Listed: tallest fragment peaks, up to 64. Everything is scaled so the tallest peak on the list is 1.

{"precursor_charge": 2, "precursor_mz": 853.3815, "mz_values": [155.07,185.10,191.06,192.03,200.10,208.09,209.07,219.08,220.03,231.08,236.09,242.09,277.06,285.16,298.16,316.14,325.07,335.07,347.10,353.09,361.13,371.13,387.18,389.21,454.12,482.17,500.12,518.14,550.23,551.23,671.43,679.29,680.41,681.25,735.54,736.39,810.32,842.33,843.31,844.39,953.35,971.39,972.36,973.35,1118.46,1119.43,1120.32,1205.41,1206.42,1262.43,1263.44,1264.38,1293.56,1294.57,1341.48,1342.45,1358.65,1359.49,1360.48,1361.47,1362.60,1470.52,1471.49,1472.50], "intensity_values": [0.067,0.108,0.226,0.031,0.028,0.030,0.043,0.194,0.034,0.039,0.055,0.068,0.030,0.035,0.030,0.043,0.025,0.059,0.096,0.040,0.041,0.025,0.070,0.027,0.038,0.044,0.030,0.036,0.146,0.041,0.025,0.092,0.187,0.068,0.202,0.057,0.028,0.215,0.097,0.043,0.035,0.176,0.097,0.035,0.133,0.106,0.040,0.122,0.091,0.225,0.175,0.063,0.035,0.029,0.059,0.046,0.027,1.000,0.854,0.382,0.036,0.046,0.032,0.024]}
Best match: FAQPGSFEYEYAMR(+10.01)
Confidence in the match: very strong, 99%
Modifications: a heavy SILAC label on R14 | Chemical formula: C72[13C]6H106N14[15N]4O23S | Precursor mass error: +0.2 ppm | Protein match: Non-POU domain-containing octamer-binding protein (NONO, Q15233) | Precursor neutral mass: 1704.748 Da
Fragment matches: 185.10 = y1, 316.14 = y2, 387.18 = y3, 550.23 = y4, 679.29 = y5, 842.33 = y6, 971.39 = y7, 1118.46 = y8, 1205.41 = y9, 1262.43 = y10, 1359.49 = y11, 680.41 = y11^2+, 219.08 = b2, 347.10 = b3, 298.16 = y2-18, 953.35 = y7-18, 1341.48 = y11-18, 1470.52 = y12-17, 191.06 = a2, 551.23 = y4 13C, 843.31 = y6 13C, 972.36 = y7 13C, 1119.43 = y8 13C, 1206.42 = y9 13C, 1263.44 = y10 13C, 1360.48 = y11 13C, 1471.49 = y12-17 13C

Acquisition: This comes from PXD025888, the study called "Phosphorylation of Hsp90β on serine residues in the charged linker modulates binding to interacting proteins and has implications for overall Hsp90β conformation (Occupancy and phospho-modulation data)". Organism: Homo sapiens. Instrument for these spectra: Orbitrap Fusion. Fragment masses are of low resolution, good to about 0.5 m/z.